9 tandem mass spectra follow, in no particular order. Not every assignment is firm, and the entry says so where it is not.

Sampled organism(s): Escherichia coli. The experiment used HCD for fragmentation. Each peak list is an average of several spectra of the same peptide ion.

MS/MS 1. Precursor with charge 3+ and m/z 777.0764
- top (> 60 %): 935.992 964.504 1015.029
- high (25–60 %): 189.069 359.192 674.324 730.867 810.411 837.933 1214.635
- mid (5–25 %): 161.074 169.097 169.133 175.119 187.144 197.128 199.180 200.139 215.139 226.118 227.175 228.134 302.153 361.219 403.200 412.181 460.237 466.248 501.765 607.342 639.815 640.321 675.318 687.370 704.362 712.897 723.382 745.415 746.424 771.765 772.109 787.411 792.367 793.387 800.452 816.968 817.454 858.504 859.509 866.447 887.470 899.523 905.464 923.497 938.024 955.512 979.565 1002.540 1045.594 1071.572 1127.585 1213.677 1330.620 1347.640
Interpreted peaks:
ion	m/z
y1 +R	175.119
y6	723.382
y7 +S	810.411
y8 +L	923.497
y10 +GF	1127.585
y11 +S	1214.635
b8	704.362
b9 +L	817.454
b10 2+ +N	466.248
b11 +A	1002.540
b11 2+	501.765
y7-NH3	793.387
Peptide: SGSGKSSLLNAISGFLSYQGSLR
Confidence in the match: medium, 75%
Lower-ranked matches: SGSGKSSLLNALSGFLSYQGSLR, very low, 15%

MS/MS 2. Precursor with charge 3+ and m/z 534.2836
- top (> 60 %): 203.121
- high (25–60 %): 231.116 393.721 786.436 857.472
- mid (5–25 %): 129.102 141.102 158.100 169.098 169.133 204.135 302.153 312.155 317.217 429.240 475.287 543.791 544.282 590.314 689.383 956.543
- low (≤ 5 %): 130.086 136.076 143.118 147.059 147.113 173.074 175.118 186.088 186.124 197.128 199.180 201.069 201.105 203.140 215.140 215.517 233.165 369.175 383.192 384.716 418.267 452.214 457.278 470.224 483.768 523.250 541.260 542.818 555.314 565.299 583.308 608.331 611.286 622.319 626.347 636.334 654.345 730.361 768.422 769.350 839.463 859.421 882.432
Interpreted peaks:
ion	m/z
y1 +K	147.113
y2 +G	204.135
y3 +I	317.217
y4 +T	418.267
y5 +G	475.287
y6 +D	590.314
y7 +V	689.383
y8 +P	786.436
y8 2+	393.721
y9 +A	857.472
y9 2+	429.240
y10 +V	956.543
y1-H2O	129.102
y1-NH3	130.086
y2-H2O	186.124
y5-H2O	457.278
y8-H2O	768.422
y8-H2O 2+	384.716
y9-H2O	839.463
internal AP-CO	141.102
internal AP	169.098
internal PV-CO	169.133
internal PV	197.128
internal TI	215.140
internal PVD	312.155
internal PVDG	369.175
internal APVD	383.192
internal PVDGT	470.224
internal PVDGTI	583.308
Peptide: PTGNKM(ox)VAPVDGTIGK
Confidence in the match: high, 98%
Lower-ranked matches: none found
Theoretical neutral mass: 1599.8290 Da

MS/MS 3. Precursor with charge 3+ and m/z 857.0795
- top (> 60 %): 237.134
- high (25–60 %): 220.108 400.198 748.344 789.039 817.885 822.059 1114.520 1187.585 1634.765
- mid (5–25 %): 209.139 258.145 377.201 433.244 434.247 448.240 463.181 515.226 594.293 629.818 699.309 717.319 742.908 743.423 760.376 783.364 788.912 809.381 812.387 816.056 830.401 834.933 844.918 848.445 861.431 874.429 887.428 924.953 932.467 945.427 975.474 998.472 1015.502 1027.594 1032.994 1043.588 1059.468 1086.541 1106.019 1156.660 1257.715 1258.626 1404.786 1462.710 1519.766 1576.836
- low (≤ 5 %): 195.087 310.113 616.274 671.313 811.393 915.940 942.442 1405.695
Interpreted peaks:
ion	m/z
y3 +TEK	377.201
y4 +A	448.240
y7 +NAD	748.344
y8 +L	861.431
y9 +A	932.467
b2 +VH	237.134
b3 +Y	400.198
b4 +D	515.226
b5 +T	616.274
b6 +T	717.319
b7 +L	830.401
y2-H2O	258.145
y10-CH4SO	1015.502
y11-CH4SO	1086.541
y12-CH4SO	1187.585
b6-H2O	699.309
b7-H2O	812.387
a2	209.139
internal FA(me3)TA	433.244
Peptide: VHYDTTLNGGFA(me3)TAM(ox)ALNADATEK
Confidence in the match: fairly high, 90%
Lower-ranked matches: none found
Theoretical neutral mass: 2568.2166 Da

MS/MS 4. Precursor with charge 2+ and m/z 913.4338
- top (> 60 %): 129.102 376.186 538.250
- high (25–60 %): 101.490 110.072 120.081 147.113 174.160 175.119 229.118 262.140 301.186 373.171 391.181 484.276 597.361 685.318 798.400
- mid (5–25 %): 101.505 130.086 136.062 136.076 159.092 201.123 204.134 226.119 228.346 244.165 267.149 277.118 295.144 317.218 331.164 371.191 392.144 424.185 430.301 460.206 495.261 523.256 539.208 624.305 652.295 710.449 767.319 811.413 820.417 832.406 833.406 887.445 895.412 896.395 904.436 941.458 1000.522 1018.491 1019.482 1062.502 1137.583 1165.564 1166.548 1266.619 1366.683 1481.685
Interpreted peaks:
ion	m/z
y1 +R	175.119
y7	833.406
y8 +W	1019.482
y9 +F	1166.548
y11 +SL	1366.683
y12 +D	1481.685
b4	460.206
precursor-H2O 2+	904.436
F immonium	120.081
W immonium	159.092
Peptide: TDKDSLFWGEQ(deam)TIER
Confidence in the match: fairly high, 90%
Lower-ranked matches: none found
Theoretical neutral mass: 1824.8530 Da

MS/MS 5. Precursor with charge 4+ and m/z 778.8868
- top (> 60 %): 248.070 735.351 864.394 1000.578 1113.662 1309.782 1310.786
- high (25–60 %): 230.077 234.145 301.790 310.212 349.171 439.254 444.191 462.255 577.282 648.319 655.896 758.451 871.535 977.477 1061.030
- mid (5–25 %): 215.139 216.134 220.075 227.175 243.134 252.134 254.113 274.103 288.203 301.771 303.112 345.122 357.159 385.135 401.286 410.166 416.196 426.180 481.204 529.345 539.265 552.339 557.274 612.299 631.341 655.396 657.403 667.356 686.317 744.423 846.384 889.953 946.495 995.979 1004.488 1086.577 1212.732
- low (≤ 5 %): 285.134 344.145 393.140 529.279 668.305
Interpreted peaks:
ion	m/z
y2 +SK	234.145
y3 +D	349.171
y4 +I	462.255
y5 +D	577.282
y6 +A	648.319
y7 +S	735.351
y8 +E	864.394
y9 +L	977.477
b2 +DN	230.077
b6	612.299
y2-H2O	216.134
y8-H2O	846.384
b4-H2O	410.166
b5-H2O	481.204
internal SAD	274.103
internal DID	344.145
internal PTALFH	667.356
Peptide: DNPTALFHQLCEDRPATLLLESADIDSK
Confidence in the match: fairly high, 90%
Lower-ranked matches: none found
Theoretical neutral mass: 3111.5183 Da

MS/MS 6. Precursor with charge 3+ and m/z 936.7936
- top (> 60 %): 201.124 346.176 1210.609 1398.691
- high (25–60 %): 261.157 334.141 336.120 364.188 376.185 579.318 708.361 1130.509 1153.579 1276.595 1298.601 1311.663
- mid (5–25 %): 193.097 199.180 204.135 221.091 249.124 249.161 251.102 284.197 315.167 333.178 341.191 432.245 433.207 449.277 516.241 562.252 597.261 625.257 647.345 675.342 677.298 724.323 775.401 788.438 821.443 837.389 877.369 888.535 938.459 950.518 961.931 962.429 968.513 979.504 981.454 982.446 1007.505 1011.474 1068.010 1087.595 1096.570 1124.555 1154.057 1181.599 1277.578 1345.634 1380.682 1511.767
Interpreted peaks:
ion	m/z
y2 +GK	204.135
y3 +H	341.191
y8	888.535
b2 +GY	221.091
b3 +D	336.120
b6 +ILD	677.298
a2	193.097
Peptide: GYDILDLAEHC(cam)EFEEVAHLLIHGK
Confidence in the match: fairly high, 90%
Lower-ranked matches: none found
Theoretical neutral mass: 2807.3589 Da

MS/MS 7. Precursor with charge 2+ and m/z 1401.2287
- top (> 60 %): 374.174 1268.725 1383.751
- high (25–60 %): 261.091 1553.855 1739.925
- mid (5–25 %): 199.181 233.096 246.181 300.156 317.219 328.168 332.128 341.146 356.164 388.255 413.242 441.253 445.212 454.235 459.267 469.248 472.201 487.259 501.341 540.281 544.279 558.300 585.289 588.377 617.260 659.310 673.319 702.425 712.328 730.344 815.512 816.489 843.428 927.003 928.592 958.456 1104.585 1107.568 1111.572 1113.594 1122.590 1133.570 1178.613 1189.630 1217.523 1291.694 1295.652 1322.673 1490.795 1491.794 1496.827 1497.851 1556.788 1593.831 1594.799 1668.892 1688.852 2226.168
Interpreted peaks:
ion	m/z
y2 +VK	246.181
y3 +A	317.219
y4 +A	388.255
y5 +L	501.341
y6 +S	588.377
y7 +N	702.425
y8 +L	815.512
y9 +L	928.592
y12 +PNE	1268.725
y13 +D	1383.751
y14 +I	1496.827
y15 +G	1553.855
y16 +D	1668.892
y17 +A	1739.925
y18 2+ +I	927.003
y21 +EML	2226.168
y21 2+	1113.594
b9	1133.570
b19 2+	1107.568
y21-H2O 2+	1104.585
internal EM-CO	233.096
internal EM	261.091
internal IAD	300.156
internal PNE	341.146
internal EML-H2O	356.164
internal EML	374.174
internal LIAD	413.242
internal PNEL	454.235
internal EMLI	487.259
y14 13C	1497.851
Peptide: QQYREMLIADGIDPNELLNSLAAVK
Confidence in the match: high, 99%
Lower-ranked matches: none found
Theoretical neutral mass: 2800.4429 Da

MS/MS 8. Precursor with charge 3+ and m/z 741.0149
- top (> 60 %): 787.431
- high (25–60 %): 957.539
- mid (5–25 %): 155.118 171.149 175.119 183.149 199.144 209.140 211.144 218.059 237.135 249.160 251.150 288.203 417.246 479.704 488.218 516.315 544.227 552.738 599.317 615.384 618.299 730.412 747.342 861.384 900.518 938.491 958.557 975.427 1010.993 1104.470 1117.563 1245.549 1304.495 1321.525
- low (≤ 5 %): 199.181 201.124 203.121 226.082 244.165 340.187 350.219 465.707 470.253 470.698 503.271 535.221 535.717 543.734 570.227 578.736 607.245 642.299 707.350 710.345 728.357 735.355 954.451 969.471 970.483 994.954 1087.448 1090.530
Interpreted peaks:
ion	m/z
y1 +R	175.119
y2 +I	288.203
y3 +E	417.246
y4 +V	516.315
y5 +V	615.384
y6 +D	730.412
y7 +G	787.431
y8 +I	900.518
y9 +G	957.539
y10 +C(cam)	1117.563
b2 +LH	251.150
b3 +V	350.219
b4 +H(ox)	503.271
b5 +D	618.299
b6 +E	747.342
b7 +N	861.384
b8 +N	975.427
b8 2+	488.218
b9 +E	1104.470
b9 2+	552.738
b11 +C(cam)G	1321.525
b8-NH3 2+	479.704
b9-NH3	1087.448
b9-H2O 2+	543.734
b9-NH3 2+	544.227
b11-NH3	1304.495
internal VV-CO	171.149
internal VV	199.144
internal HV-CO	209.140
internal C(cam)G	218.059
internal HV	237.135
y9 13C	958.557
Peptide: LHVH(ox)DENNEC(cam)GIGDVVEIR
Confidence in the match: high, 98%
Lower-ranked matches: none found
Theoretical neutral mass: 2220.0229 Da

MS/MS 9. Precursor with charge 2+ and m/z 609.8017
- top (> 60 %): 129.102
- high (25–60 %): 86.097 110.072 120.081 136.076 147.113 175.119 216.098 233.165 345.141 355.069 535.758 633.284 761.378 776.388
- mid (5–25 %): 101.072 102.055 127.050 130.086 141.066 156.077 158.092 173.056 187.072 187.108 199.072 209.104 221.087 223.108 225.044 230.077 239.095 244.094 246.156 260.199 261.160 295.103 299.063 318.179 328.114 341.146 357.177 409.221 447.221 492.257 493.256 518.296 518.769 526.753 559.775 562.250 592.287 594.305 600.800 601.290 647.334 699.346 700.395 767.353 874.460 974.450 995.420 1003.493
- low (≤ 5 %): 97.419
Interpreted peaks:
ion	m/z
y1 +R	175.119
y2 +E(me)	318.179
y3 +E	447.221
y4 +D	562.250
y5 +A	633.284
y6 +K	761.378
y7 +L	874.460
y8 +E	1003.493
b2 +TN	216.098
b3 +E	345.141
y1-NH3	158.092
y8-H2O 2+	493.256
b2-NH3	199.072
b3-NH3	328.114
precursor-H2O 2+	600.800
precursor-NH3 2+	601.290
internal NEL	357.177
L/I immonium	86.097
E immonium	102.055
Peptide: TNELKADEE(me)R
Confidence in the match: fairly high, 90%
Lower-ranked matches: TNELKADE(me)ER, very low, 10%
Same sequence; the site is what is uncertain.
Theoretical neutral mass: 1217.5888 Da